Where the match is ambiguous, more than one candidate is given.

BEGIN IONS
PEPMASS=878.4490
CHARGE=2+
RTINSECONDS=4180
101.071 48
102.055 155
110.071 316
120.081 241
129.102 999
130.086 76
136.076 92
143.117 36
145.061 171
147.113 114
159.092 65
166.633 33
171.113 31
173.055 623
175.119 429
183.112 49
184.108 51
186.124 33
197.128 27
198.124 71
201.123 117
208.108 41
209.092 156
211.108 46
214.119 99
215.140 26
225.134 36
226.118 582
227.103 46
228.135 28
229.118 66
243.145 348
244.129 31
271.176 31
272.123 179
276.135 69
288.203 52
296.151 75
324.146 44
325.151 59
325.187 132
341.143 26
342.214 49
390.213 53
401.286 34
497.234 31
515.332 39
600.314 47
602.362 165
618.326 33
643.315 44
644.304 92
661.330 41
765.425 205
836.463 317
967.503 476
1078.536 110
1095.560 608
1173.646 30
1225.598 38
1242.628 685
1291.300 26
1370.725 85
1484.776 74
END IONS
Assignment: (carb)-EVNKFQMAYSNLLR
Posterior probability: 0.99
Calculated monoisotopic mass: 1754.8774 Da | Intensity explained: 63% | Protein: Signal recognition particle 14 kDa protein (SRP14, P37108) | Location: 75-88 | Neutral mass: 1754.883 Da | Order not shown by the fragments: none
Fragment ions: 175.12: y(1), 288.20: y(2), 401.29: y(3), 515.33: y(4), 602.36: y(5), 765.43: y(6), 836.46: y(7), 967.50: y(8), 1095.56: y(9), 1242.63: y(10), 1370.73: y(11), 1484.78: y(12), 173.06: b(1), 272.12: b(2), 661.33: b(5), 271.18: y(2)-NH3, 1078.54: y(9)-NH3, 1225.60: y(10)-NH3, 497.23: b(4)-NH3, 643.32: b(5)-H2O, 644.30: b(5)-NH3, 145.06: a(1), 244.13: a(2), 186.12: internal-VN-CO, 214.12: internal-VN, 228.14: internal-NL, 243.15: internal-NK, 276.14: internal-FQ, 342.21: internal-VNK, 390.21: internal-NKF, 101.07: imm Q, 102.06: imm E, 120.08: imm F, 136.08: imm Y

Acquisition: This one is from Homo sapiens. The digest was prepared with trypsin. Frag. method: HCD.